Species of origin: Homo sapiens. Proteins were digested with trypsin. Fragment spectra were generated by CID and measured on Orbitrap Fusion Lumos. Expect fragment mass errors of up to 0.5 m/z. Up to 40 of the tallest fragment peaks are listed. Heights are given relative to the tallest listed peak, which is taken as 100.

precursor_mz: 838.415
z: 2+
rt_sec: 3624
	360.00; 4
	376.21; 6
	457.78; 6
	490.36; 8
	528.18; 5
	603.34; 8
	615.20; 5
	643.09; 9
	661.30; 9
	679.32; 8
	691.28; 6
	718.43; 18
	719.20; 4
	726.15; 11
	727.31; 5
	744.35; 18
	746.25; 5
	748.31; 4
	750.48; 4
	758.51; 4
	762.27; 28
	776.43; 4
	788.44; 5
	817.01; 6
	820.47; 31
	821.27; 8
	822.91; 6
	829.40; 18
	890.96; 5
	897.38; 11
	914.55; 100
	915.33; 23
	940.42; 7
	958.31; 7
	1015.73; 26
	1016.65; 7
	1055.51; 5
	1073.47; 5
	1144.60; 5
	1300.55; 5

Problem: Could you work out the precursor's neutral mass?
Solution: Using (m/z − 1.00728) × 2, the mass is 1674.815 Da.

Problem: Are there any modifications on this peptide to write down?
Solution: Yes. Mods: a TMT 6/10/11-plex tag on K13.

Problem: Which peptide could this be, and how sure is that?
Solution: {"TAEDDETPVDLNK(+229.16)": "near certain, 99%"}

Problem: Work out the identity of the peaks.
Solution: 376.21: y1, 457.78: y6(2+), 490.36: y2, 603.34: y3, 643.09: b6-H2O, 661.30: b6, 718.43: y4, 744.35: b7-H2O, 762.27: b7, 829.40: precursor-H2O(2+), 897.38: y6-NH3, 914.55: y6, 940.42: b9-H2O, 958.31: b9, 1015.73: y7, 1016.65: y7 isotope, 1055.51: b10-H2O, 1073.47: b10, 1144.60: y8, 1300.55: b12

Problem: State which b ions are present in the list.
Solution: b6, b7, b9, b10 and b12.

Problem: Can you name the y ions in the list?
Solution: y1, y2, y3, y4, y6, y7 and y8.

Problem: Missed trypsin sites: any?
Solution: Zero.

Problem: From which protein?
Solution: Phosphatidylinositol 4-phosphate 3-kinase C2 domain-containing subunit alpha (PIK3C2A, O00443), residues 520 to 532.